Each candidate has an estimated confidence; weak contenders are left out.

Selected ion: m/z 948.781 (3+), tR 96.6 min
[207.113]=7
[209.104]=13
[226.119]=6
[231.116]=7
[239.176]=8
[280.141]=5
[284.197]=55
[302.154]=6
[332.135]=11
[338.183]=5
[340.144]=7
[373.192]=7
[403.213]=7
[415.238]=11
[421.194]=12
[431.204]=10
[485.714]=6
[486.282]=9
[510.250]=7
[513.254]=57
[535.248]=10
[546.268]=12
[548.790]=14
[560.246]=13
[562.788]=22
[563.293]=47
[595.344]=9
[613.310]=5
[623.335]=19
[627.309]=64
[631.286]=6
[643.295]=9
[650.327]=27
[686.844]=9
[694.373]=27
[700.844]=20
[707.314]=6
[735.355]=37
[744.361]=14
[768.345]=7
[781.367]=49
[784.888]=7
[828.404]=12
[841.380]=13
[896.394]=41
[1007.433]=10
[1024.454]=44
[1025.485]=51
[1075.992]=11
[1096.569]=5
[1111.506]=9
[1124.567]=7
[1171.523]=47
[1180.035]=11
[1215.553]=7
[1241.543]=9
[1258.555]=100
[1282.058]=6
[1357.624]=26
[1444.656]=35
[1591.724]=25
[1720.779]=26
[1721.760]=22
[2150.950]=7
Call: AIVMAHAPD[Dehydrated]HVEFSVSFQDMSPQYR (prob. 85%)
Mods: dehydration on D9
Theoretical neutral mass: 2843.3160 Da
Cleavages seen: 18 of 24
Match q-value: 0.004
Fragment annotation: 338.18 y2 | 563.29 y4 | 650.33 y5 | 781.37 y6 | 896.39 y7 | 1024.45 y8 | 1171.52 y9 | 1258.56 y10 | 1357.62 y11 | 1444.66 y12 | 1591.72 y13 | 1720.78 y14 | 2150.95 y18 | 1075.99 y18^2+ | 1111.51 y19^2+ | 1180.04 y20^2+ | 1215.55 y21^2+ | 284.20 b3 | 415.24 b4 | 623.34 b6 | 694.37 b7 | 513.25 b10^2+ | 1124.57 b11 | 562.79 b11^2+ | 627.31 b12^2+ | 700.84 b13^2+ | 744.36 b14^2+ | 546.27 y4-NH3 | 1007.43 y8-NH3 | 735.36 b14-H2O^2+ | 784.89 b15-H2O^2+ | 828.40 b16-H2O^2+ | 595.34 a6 | 1096.57 a11 | 209.10 int AH | 226.12 int PQ | 231.12 int VM | 280.14 int AHA | 302.15 int VMA | 332.14 int PD[Dehydrated]H | 340.14 int MAH | 431.20 int PD[Dehydrated]HV | 560.25 int PD[Dehydrated]HVE | 707.31 int PD[Dehydrated]HVEF

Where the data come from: The sample under study is from Bombyx mori. Conditions of this sample: material: whole animal; time: egg, freshly laid (white); stage: egg. Protein digestion was performed with trypsin. Which instrument and fragmentation? Orbitrap Exploris 480 and HCD.